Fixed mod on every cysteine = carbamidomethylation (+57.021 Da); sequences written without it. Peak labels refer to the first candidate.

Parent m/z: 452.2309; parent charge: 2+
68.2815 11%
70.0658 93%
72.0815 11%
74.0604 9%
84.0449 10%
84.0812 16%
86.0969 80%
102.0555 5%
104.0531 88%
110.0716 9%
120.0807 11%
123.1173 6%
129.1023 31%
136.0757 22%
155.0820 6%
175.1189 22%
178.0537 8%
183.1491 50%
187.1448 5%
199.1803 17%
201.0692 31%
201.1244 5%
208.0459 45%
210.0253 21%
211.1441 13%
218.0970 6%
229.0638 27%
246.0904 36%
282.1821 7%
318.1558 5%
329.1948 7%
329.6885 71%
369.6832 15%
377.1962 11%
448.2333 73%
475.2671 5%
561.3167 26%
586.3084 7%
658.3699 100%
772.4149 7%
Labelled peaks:
175.12	y1
377.20	y3
448.23	y4
561.32	y5
658.37	y6
329.69	y6++
772.41	y7
246.09	b2
229.06	b2-NH3
218.10	a2
183.15	int. PI-CO
211.14	int. PI
282.18	int. PIA
70.07	immonium P
86.10	immonium L/I
104.05	immonium M
Peptide matches:
* MNPIAMAR [near certain, 99%]
Modified residues: none
Formula: C37H66N12O10S2
Calculated monoisotopic mass: 902.4466 Da
Precursor mass error: +0.7 ppm
Explained intensity: 69%
Backbone bonds with an ion: 6 of 7
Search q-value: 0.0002
Order not shown by the fragments: M6-A7

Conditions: Species in the dataset: Homo sapiens and Mus musculus. Peptides were generated by digestion with trypsin. The mass spectrometer was Q Exactive.